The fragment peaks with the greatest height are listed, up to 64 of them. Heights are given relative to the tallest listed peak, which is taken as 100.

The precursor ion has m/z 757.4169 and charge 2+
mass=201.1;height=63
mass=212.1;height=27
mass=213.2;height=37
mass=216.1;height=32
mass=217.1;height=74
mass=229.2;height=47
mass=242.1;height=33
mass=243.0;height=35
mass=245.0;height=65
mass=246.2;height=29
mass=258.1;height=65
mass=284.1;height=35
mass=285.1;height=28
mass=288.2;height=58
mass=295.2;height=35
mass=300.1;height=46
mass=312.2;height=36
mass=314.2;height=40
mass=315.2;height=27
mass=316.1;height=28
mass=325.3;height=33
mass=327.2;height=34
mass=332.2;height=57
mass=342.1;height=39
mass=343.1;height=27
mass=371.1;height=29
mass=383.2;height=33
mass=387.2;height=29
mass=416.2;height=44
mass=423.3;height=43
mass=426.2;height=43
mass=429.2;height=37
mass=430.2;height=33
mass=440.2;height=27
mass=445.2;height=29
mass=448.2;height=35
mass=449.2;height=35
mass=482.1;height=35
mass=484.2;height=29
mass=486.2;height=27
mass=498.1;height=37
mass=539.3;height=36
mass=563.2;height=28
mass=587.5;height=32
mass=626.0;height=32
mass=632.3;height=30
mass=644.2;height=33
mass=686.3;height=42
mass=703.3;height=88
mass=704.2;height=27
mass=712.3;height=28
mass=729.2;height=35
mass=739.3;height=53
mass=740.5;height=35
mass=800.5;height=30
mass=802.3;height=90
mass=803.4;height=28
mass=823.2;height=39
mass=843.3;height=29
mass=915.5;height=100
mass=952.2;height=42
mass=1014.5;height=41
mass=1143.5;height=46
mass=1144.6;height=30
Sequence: EGAIEVLVATDVAAR (firm, 99%)
Modifications: none
Formula: C65H112N18O23
Precursor mass error: +3.0 ppm
Bonds covered: 8 of 14
Protein match: DEAD-box ATP-dependent RNA helicase CshA (cshA, P96614)
Location: 289-303
Residues whose order the peaks leave open: E1-A3, T10-D11, V12-R15
Peak annotations:
258.1: b3
371.1: b4
416.2: y4
563.2: y11-H2O^2
632.3: y6
703.3: y7
704.2: y7+i
712.3: b7
802.3: y8
803.4: y8+i
915.5: y9
1014.5: y10
1143.5: y11
1144.6: y11+i

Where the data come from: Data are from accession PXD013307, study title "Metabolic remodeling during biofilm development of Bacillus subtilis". The sample was prepared from Bacillus subtilis subsp. subtilis NCIB 3610 = ATCC 6051 = DSM 10. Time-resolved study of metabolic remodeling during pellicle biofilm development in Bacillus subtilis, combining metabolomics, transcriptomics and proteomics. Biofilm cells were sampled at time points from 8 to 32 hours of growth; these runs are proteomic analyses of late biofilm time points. Experimental condition: strain: NCIB 3610; material: pellicle biofilm cells; time: 28 h. The peptides result from digestion with trypsin. Frag. method: HCD. Low-resolution MS/MS; allow 0.5 m/z on fragment masses.